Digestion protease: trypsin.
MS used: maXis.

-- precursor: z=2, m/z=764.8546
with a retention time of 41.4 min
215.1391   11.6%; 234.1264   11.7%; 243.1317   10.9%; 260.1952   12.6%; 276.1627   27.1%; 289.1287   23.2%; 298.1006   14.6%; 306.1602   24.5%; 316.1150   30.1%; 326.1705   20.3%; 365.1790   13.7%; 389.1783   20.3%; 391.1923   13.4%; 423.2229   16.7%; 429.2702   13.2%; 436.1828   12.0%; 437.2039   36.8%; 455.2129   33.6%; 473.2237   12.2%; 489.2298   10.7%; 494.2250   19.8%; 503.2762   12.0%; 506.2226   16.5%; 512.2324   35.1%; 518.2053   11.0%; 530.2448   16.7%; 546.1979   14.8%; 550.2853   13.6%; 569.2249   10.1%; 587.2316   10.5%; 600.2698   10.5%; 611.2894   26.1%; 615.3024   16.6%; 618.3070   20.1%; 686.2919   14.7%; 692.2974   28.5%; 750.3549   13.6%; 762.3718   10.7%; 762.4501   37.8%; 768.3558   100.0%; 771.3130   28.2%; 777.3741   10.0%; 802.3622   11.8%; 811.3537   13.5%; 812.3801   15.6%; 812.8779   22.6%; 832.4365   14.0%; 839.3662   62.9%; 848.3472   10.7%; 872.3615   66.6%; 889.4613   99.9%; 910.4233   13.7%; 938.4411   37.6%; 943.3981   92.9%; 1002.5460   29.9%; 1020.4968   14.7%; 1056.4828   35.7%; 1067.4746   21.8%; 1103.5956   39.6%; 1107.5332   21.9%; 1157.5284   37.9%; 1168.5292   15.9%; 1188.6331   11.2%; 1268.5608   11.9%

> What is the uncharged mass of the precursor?
Computed: 1527.695 Da. Method: (m/z − 1.00728) × 2.

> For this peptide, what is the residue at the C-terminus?
That is lysine (K).

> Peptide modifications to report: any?
Reportable modification: yes; carbamidomethylation on C8.

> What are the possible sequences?
ELETLATC(+57.02)GMFEK (confident)

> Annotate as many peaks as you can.
a2 215.1391
b2 243.1317
y3 423.2229
b4-H2O 455.2129
b4 473.2237
y5 611.2894
y6 771.3130
y7 872.3615
y8 943.3981
y9 1056.4828
y10 1157.5284
y11-H2O 1268.5608

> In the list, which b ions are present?
b2 and b4.